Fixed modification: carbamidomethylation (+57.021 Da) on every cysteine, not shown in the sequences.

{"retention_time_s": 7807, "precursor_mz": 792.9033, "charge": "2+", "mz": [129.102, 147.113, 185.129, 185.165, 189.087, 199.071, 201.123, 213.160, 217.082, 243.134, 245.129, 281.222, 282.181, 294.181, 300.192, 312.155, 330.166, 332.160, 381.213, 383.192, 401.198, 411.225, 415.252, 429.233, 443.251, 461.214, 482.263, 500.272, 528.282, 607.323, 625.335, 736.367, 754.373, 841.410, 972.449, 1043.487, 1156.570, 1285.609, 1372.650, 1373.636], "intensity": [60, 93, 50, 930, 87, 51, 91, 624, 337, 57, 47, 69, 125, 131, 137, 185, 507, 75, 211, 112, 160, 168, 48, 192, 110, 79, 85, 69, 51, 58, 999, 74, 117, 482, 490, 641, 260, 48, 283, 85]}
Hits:
1) VLSELAMSEPFSFK - near certain
Modifications: none; Calculated mass: 1583.7905 Da; Precursor error: +1.0 ppm; Intensity explained: 92%; From protein: 50S ribosomal protein L20 (CHLRE_01g052350v5, A8HNL1); Taxon: Chlamydomonas reinhardtii; Stretches of unproven order: V1-L2
Fragment matches: 147.113 y1 +K, 294.181 y2 +F, 381.213 y3 +S, 528.282 y4 +F, 625.335 y5 +P, 754.373 y6 +E, 841.410 y7 +S, 972.449 y8 +M, 1043.487 y9 +A, 1156.570 y10 +L, 1285.609 y11 +E, 1372.650 y12 +S, 213.160 b2 +VL, 300.192 b3 +S, 429.233 b4 +E, 129.102 y1-18, 607.323 y5-18, 736.367 y6-18, 282.181 b3-18, 411.225 b4-18, 185.165 a2, 185.129 internal LA, 189.087 internal SE-28, 199.071 internal SE-18, 201.123 internal LS, 217.082 internal SE, 243.134 internal EL, 245.129 internal PF, 312.155 internal LSE-18, 330.166 internal LSE, 332.160 internal PFS, 443.251 internal LSEL

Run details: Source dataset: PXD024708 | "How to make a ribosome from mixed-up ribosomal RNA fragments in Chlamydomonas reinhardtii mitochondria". Origin (species): Chlamydomonas reinhardtii. The study characterises the mitochondrial ribosome of the green alga Chlamydomonas reinhardtii by biochemistry, cryo-EM, cryo-ET and amiRNA knockdowns. Mitoribosomes were isolated from purified mitochondria by sucrose density gradients, and gradient fractions were analysed by nanoLC-MS/MS to identify their protein composition. Only one run is deposited here. The peptides come from proteins digested with trypsin. Mass spectrometer: Q Exactive.